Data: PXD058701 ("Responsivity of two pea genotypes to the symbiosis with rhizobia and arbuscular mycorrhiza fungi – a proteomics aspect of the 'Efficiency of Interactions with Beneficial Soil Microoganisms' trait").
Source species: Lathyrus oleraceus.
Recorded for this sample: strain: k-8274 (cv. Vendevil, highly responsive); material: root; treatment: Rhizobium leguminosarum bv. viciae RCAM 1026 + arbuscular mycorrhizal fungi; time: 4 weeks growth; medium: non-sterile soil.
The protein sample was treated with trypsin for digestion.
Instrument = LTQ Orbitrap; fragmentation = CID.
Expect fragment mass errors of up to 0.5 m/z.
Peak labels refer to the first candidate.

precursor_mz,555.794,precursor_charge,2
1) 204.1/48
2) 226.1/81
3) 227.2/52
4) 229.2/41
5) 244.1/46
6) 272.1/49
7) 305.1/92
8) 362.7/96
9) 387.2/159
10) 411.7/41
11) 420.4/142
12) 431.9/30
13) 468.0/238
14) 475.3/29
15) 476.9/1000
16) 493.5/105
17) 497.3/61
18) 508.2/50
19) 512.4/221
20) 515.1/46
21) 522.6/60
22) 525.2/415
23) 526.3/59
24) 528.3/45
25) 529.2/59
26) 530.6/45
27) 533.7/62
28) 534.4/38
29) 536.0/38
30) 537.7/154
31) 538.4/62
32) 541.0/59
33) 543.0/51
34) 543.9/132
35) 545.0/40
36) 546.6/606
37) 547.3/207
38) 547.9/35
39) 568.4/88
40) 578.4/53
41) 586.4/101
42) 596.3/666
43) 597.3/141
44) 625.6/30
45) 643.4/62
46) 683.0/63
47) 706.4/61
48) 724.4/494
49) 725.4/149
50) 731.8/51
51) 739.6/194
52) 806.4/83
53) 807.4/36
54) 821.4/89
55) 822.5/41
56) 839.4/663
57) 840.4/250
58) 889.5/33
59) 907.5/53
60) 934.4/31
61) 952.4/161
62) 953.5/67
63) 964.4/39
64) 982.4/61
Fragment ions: 204.1 y2, 244.1 a3, 272.1 b3, 305.1 y3, 362.7 y7^2, 387.2 b4, 420.4 y8^2, 476.9 y9^2, 497.3 b5-18, 508.2 y5-17, 512.4 y10^2, 525.2 y5, 526.3 y5+i, 546.6 p-18^2, 578.4 y6-18, 586.4 b6, 596.3 y6, 597.3 y6+i, 643.4 b7, 706.4 y7-18, 724.4 y7, 725.4 y7+i, 806.4 b8, 807.4 b8+i, 821.4 y8-18, 822.5 y8-18+i, 839.4 y8, 840.4 y8+i, 889.5 b9-18, 907.5 b9, 934.4 y9-18, 952.4 y9, 953.5 y9+i, 964.4 b10
What it could be:
1. SAIDKAGYTGK - 99%
Explained intensity: 74%; Protein match: phosphopyruvate hydratase (KIW84_031434, A0A9D4XT24); Species: Pisum sativum; Precursor neutral mass: 1109.573 Da; Stretches of unproven order: none